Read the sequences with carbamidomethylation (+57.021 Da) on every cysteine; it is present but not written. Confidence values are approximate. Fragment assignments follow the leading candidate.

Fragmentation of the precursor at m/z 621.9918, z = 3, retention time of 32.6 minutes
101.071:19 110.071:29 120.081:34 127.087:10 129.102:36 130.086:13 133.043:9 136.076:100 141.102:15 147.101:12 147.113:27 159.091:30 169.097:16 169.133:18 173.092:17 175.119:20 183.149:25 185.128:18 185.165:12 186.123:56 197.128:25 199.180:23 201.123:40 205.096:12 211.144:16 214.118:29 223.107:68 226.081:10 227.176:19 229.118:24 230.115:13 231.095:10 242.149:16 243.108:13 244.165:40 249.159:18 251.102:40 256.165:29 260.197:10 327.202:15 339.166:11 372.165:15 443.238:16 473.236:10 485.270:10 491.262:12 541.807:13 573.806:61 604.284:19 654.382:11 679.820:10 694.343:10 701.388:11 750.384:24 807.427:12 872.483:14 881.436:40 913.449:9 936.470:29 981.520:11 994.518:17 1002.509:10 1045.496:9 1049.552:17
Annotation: {"147.113": "y1", "244.165": "y2", "701.388": "y6", "243.108": "b2", "129.102": "y1-H2O", "130.086": "y1-NH3", "327.202": "y3-H2O", "226.081": "b2-NH3", "339.166": "b3-NH3", "101.071": "a1", "110.071": "immonium H"}
Match: QNLAGQHSDVLENLTPK
Probability correct: 65%
Precursor neutral mass: 1862.954 Da

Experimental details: Organism: Arabidopsis thaliana. Experimental condition: material: anthers; time: flower stage 12-15; genotype: QQS overexpression (35S:QQS-Flag); extract: anti-FLAG immunoprecipitation. Digestion enzyme: trypsin. Mass spectrometer LTQ, fragmentation HCD.